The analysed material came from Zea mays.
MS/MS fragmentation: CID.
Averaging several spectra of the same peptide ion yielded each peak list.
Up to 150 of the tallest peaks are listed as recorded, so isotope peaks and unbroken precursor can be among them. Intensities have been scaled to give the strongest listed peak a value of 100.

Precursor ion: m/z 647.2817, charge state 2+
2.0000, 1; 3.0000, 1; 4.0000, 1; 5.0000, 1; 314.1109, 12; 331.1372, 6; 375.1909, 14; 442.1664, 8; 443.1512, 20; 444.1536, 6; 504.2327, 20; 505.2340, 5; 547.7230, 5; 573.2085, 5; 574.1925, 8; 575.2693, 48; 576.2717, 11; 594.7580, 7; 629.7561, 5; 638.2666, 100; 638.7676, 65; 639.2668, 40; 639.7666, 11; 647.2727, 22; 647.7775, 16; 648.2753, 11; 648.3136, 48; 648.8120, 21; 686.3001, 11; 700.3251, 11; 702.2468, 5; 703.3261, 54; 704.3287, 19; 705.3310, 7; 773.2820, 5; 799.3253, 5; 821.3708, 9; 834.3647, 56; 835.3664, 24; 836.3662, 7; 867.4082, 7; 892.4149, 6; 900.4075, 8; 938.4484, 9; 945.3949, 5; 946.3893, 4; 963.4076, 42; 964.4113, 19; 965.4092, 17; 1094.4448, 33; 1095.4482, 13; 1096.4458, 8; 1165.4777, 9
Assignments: b3-NH3 at 314.1109, b3 at 331.1372, y3 at 375.1909, b4-H2O at 442.1664, b4-NH3 at 443.1512, b4-NH3 13C at 444.1536, y4 at 504.2327, y4 13C at 505.2340, y9++ at 547.7230, b5-H2O at 573.2085, b5-NH3 at 574.1925, y5 at 575.2693, y5 13C at 576.2717, precursor-H2O++ at 638.2666, precursor-H2O++ 13C at 638.7676, precursor-H2O++ 13C2 at 639.2668, precursor-H2O++ 13C3 at 639.7666, precursor++ at 647.2727, precursor++ 13C at 647.7775, precursor++ 13C2 at 648.2753, y6-NH3 at 686.3001, b6-NH3 at 702.2468, y6 at 703.3261, y6 13C at 704.3287, y6 13C2 at 705.3310, b7-NH3 at 773.2820, y7 at 834.3647, y7 13C at 835.3664, y7 13C2 at 836.3662, y8-H2O at 945.3949, y8-H2O 13C at 946.3893, y8 at 963.4076, y8 13C at 964.4113, y8 13C2 at 965.4092, y9 at 1094.4448, y9 13C at 1095.4482, y9 13C2 at 1096.4458, y10 at 1165.4777
Likeliest peptide: QAMEMQAEAER (confidence 0.99)
Mods: none; Molecular formula: C50H84N16O20S2; Theoretical neutral mass: 1292.5489 Da; Intensity explained: 85%; Order taken from the database: A9-R11